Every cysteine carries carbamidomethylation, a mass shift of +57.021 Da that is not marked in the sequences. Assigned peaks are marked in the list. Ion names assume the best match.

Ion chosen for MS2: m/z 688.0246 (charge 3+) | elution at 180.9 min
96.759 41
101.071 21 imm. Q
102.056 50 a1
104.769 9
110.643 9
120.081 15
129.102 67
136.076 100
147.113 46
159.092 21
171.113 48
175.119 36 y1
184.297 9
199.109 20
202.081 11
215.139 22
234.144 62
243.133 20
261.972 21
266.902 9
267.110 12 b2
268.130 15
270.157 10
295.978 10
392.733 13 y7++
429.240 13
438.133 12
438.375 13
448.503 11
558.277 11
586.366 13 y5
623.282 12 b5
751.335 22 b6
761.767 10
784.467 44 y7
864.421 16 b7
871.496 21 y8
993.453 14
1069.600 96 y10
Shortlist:
#1 EHNELQIEPTSPTIQVAR, 0.99
Modifications: none | Formula: C88H144N26O31 | Theoretical neutral mass: 2061.0491 Da | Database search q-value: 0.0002 | Observed mass: 2061.052 Da | Residues whose order the peaks leave open: E1-H2, N3-L5, P9-T10, P12-T13, I14-A17

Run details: The sample was prepared from Trichoplax sp. H2. The sample: material: whole animals. Cleaved with trypsin. MS instrument: Q Exactive | fragmentation: HCD.